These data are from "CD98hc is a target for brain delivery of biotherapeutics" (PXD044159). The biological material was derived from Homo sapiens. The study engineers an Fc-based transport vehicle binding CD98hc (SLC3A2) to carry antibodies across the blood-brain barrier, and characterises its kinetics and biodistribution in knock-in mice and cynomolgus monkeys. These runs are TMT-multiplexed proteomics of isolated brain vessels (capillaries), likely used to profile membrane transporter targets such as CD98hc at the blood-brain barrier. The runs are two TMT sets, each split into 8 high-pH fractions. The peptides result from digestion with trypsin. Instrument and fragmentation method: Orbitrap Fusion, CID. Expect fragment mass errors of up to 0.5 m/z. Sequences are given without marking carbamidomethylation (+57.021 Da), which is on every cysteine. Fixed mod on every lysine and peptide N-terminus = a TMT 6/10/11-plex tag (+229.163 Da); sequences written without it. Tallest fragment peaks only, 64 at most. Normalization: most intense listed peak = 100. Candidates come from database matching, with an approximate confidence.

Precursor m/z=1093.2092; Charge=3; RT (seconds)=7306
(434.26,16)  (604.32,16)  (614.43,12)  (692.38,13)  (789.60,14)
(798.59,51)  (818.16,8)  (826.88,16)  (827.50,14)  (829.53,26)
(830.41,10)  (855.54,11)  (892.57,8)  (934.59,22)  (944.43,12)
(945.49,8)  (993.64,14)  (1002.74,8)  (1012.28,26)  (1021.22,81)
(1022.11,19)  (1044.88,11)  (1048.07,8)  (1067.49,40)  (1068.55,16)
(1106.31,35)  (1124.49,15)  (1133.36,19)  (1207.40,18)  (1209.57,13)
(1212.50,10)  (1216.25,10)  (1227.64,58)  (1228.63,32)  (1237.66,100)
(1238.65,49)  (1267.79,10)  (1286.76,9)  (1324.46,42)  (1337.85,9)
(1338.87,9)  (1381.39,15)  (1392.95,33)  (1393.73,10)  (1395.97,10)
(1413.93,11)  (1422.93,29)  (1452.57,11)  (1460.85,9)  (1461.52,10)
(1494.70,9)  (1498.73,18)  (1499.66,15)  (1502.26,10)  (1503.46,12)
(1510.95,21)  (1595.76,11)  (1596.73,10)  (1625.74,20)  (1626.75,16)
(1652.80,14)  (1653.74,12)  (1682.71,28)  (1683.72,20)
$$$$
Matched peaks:
mz,ion
692.38,y6
829.53,y7
944.43,y8
1227.64,y11
614.43,y11++
1498.73,y14
1595.76,y15
798.59,y15++
1652.80,y16
826.88,y16++
892.57,y17++
1021.22,y20++
1106.31,y22++
1212.50,y24++
1337.85,y27++
1422.93,y29++
434.26,b2
604.32,b4
855.54,b7
1067.49,b9
1124.49,b10
1237.66,b11
1494.70,b14
1625.74,b15
1682.71,b16
1395.97,b27++
789.60,y15-H2O++
1216.25,b24-H2O++
1209.57,y11-H2O or a11
830.41,y7 13C
945.49,y8 13C
1068.55,b9 13C
1228.63,y11 13C
1238.65,b11 13C
1499.66,y14 13C
1596.73,y15 13C
1626.75,b15 13C
1653.74,y16 13C
1683.72,b16 13C
Top candidate: GFP[Oxidation]GPPGPDGLP[Oxidation]GSMGPP[Oxidation]GTPSVDHGFLVTR - likely
Measured neutral mass: 3276.606 Da